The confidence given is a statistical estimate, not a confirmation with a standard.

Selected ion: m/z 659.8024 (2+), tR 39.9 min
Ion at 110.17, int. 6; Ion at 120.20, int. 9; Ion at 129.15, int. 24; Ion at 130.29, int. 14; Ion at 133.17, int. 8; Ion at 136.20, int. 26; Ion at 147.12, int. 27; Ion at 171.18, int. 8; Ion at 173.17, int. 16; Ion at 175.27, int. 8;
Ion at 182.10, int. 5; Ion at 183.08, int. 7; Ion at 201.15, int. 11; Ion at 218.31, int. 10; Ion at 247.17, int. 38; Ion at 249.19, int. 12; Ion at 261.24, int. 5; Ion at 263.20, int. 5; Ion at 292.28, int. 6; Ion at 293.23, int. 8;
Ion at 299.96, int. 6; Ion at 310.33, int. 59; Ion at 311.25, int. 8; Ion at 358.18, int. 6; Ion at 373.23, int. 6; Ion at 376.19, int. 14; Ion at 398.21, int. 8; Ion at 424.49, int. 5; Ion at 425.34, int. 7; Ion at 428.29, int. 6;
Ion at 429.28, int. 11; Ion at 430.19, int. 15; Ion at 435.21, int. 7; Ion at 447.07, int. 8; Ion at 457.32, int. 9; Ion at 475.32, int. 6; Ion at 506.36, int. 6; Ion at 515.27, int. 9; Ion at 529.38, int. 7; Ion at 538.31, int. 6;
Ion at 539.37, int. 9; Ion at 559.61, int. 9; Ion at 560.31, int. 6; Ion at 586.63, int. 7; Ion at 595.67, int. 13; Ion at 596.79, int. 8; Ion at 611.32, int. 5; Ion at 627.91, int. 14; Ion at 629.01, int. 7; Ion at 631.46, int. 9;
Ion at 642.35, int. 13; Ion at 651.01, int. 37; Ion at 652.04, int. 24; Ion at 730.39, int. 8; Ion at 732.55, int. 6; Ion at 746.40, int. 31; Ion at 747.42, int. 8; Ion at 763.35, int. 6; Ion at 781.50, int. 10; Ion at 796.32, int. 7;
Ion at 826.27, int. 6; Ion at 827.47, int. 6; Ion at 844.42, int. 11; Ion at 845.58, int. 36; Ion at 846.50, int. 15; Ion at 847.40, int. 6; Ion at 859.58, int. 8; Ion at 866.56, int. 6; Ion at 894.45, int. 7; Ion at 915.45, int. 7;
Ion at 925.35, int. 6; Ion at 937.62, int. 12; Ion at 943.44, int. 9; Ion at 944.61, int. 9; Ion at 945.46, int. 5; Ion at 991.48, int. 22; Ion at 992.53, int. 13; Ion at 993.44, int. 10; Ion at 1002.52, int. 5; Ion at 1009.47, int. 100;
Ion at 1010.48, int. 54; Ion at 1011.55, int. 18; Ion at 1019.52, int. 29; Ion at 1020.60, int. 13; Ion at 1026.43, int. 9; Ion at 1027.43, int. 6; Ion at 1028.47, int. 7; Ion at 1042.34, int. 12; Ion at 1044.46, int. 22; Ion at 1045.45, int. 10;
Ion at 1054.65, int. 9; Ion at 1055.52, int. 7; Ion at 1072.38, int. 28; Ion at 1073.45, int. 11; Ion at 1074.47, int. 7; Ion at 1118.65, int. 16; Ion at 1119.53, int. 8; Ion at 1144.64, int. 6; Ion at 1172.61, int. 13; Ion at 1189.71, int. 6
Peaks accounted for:
- y1+, 147.12
- y2+, 310.33
- y3+, 425.34
- y4+, 538.31
- y7+, 859.58
- y7++, 430.19
- y8+, 1019.52
- y9+, 1118.65
- y10+, 1189.71
- y10++, 595.67
- b2+, 201.15
- b5+, 611.32
- b7+, 781.50
- b8+, 894.45
- b9+, 1009.47
- b10+, 1172.61
- y1-H2O+, 129.15
- y2-H2O+, 292.28
- y2-NH3+, 293.23
- y8-NH3+, 1002.52
- b2-H2O+, 183.08
- b7-H2O+, 763.35
- b9-H2O+, 991.48
- a2+, 173.17
- precursor-H2O++, 651.01
- Y immonium, 136.20
- b9-H2O+ iso1, 992.53
- b9+ iso1, 1010.48
- y8+ iso1, 1020.60
- y9+ iso1, 1119.53
Candidates:
  EAVC[Carbamidomethyl]EVALDYK and a sodium ion in place of a proton (+21.982 Da), position not fixed by the fragments: probable
Organism: Homo sapiens | Measured neutral mass: 1317.590 Da

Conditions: The sample derives from Homo sapiens. The peptides result from digestion with trypsin. MS instrument: Orbitrap Fusion | fragmentation: HCD. Fragment masses are of low resolution, good to about 0.5 m/z.